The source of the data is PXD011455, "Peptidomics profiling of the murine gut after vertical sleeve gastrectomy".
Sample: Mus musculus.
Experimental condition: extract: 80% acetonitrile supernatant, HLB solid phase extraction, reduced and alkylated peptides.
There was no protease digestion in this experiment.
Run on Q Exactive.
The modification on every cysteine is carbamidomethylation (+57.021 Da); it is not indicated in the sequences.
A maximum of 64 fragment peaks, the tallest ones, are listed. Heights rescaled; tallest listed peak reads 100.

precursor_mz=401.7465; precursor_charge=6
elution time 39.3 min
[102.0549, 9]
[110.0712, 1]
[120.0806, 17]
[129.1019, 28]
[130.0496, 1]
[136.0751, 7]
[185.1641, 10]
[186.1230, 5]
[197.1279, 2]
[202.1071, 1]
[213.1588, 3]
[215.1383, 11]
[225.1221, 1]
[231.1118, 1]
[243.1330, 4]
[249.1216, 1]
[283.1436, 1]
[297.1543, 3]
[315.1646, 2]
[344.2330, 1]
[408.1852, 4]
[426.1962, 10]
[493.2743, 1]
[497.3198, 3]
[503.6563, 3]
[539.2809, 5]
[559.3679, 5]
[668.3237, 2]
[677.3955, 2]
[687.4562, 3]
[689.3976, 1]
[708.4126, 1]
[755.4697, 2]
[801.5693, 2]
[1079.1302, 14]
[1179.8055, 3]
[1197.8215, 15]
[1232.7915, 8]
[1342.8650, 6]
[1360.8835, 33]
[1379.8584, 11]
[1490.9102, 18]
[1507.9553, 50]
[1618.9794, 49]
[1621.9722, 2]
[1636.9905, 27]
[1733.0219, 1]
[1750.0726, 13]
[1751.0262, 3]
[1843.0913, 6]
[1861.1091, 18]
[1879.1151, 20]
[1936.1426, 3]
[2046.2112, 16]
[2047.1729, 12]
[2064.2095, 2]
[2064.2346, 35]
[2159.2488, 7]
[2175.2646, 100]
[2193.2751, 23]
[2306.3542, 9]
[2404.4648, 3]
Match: VLEGKELEFYLRKIKARKGK 99%
Modified residues: none; Elemental formula: C111H189N31O28; Calculated mass: 2404.4318 Da; Precursor mass error: +1.5 ppm; Explained intensity: 81%; Bond coverage: 12 of 19; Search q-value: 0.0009; Taxon: Mus musculus
Interpreted peaks: y5 (559.37), y6 (687.46), y6²⁺ (344.23), y10 (1197.82), y11 (1360.88), y12 (1507.96), y13 (1636.99), y14 (1750.07), y15 (1879.12), y17 (2064.23), y18 (2193.28), y19 (2306.35), b2 (213.16), b12³⁺ (493.27), y1-H2O (129.10), y2-H2O (186.12), y12-NH3 (1490.91), y13-H2O (1618.98), y15-H2O (1861.11), y17-H2O (2046.21), y18-H2O (2175.26), a2 (185.16), internal LE-CO (215.14), internal LE-H2O (225.12), internal LE (243.13), internal EGK-H2O (297.15), internal EGK (315.16), imm E (102.05), imm F (120.08), imm Y (136.08)